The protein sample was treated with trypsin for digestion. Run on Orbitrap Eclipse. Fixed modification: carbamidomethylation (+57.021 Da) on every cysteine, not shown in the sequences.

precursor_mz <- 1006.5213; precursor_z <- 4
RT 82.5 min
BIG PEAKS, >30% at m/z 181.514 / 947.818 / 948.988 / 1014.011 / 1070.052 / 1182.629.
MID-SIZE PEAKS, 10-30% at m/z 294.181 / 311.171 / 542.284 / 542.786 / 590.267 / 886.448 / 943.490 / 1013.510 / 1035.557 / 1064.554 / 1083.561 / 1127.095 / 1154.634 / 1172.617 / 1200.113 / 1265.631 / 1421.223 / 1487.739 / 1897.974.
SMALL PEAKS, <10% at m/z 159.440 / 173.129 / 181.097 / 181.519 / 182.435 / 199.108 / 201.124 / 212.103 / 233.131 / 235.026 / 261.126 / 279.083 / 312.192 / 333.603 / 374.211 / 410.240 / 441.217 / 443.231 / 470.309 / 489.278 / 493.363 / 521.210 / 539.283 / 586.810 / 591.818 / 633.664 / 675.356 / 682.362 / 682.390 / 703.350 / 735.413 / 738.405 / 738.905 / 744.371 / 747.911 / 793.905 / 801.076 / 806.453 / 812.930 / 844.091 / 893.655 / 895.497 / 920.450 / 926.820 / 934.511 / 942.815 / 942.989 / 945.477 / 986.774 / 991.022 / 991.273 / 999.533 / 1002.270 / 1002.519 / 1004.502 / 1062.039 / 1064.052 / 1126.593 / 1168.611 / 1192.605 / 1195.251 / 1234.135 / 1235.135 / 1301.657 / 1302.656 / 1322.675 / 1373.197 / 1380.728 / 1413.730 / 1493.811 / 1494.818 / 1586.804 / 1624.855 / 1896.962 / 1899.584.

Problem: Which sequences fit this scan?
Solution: SLIRPDVNMGVPTLMM[+15.9949]ILEPNVVWEHTQAFVSAVGR, 0.99

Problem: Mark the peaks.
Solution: {"489.278": "y5", "735.413": "y7", "806.453": "y8", "934.511": "y9", "1035.557": "y10", "1172.617": "y11", "586.810": "y11²⁺", "1301.657": "y12", "1487.739": "y13", "744.371": "y13²⁺", "1586.804": "y14", "793.905": "y14²⁺", "1896.962": "y17", "948.988": "y17²⁺", "1013.510": "y18²⁺", "1070.052": "y19²⁺", "1126.593": "y20²⁺", "1200.113": "y21²⁺", "1265.631": "y22²⁺", "844.091": "y22³⁺", "1421.223": "y25²⁺", "947.818": "y25³⁺", "201.124": "b2", "470.309": "b4", "682.390": "b6", "895.497": "b8", "1083.561": "b10", "542.284": "b10²⁺", "1182.629": "b11", "591.818": "b11²⁺", "1380.728": "b13", "1493.811": "b14", "1624.855": "b15", "812.930": "b15²⁺", "886.448": "b16²⁺", "942.989": "b17²⁺", "999.533": "b18²⁺", "1064.052": "b19²⁺", "1004.502": "y18-H2O²⁺", "682.362": "b13-NH3²⁺", "738.405": "b14-H2O²⁺", "991.022": "b18-NH3²⁺", "173.129": "a2", "1154.634": "a11", "1002.270": "prec-NH3⁴⁺", "181.097": "PT-H2O internal", "199.108": "PT internal", "212.103": "PN internal", "233.131": "M[+15.9949]I-CO internal", "261.126": "M[+15.9949]I internal", "279.083": "MM[+15.9949] internal", "294.181": "PTL-H2O internal", "311.171": "PNV internal", "312.192": "PTL internal", "374.211": "M[+15.9949]IL internal", "410.240": "PNVV internal", "443.231": "PTLM internal", "590.267": "PTLMM[+15.9949] internal", "703.350": "PTLMM[+15.9949]I internal", "542.786": "b10²⁺ 13C", "738.905": "b14-H2O²⁺ 13C", "943.490": "b17²⁺ 13C", "1002.519": "prec-NH3⁴⁺ 13C", "1014.011": "y18²⁺ 13C", "1064.554": "b19²⁺ 13C", "1127.095": "y20²⁺ 13C", "1302.656": "y12 13C", "1494.818": "b14 13C", "1897.974": "y17 13C"}

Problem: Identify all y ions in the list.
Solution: y5, y7, y8, y9, y10, y11, y12, y13, y14, y17, y18, y19, y20, y21, y22 and y25.

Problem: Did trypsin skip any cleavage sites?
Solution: The peptide contains none.

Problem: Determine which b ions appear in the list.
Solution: b2, b4, b6, b8, b10, b11, b13, b14, b15, b16, b17, b18 and b19.

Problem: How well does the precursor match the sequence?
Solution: By calculation the m/z is 1006.5218, which means an error of -0.5 ppm.